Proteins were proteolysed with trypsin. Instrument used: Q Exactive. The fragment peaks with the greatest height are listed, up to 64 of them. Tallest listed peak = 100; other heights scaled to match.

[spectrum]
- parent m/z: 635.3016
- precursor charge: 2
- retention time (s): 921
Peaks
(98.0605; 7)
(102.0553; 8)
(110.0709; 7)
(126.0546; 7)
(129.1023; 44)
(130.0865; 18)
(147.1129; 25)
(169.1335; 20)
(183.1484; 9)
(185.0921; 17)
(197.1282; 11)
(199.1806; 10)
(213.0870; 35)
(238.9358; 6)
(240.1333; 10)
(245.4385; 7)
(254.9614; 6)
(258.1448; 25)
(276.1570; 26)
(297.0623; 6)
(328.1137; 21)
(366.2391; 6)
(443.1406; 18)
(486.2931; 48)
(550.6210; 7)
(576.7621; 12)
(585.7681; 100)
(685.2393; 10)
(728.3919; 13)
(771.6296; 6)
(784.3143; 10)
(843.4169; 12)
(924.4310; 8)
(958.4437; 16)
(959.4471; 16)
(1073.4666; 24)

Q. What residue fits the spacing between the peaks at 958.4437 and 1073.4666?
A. Spacing 115.0229 -> aspartate (D), residue mass 115.0269.

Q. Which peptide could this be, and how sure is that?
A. VPDDDGGQPIEK
Estimated confidence: 99%

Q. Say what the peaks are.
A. 102.0553: immonium E | 129.1023: y1-H2O | 130.0865: y1-NH3 | 147.1129: y1 | 169.1335: a2 | 185.0921: int. PD-CO | 197.1282: b2 | 213.0870: int. PD | 258.1448: y2-H2O | 276.1570: y2 | 328.1137: int. PDD | 443.1406: int. PDDD | 486.2931: y4 | 576.7621: y11-H2O²⁺ | 585.7681: y11²⁺ | 728.3919: y7 | 784.3143: b8 | 843.4169: y8 | 958.4437: y9 | 959.4471: y9 iso1 | 1073.4666: y10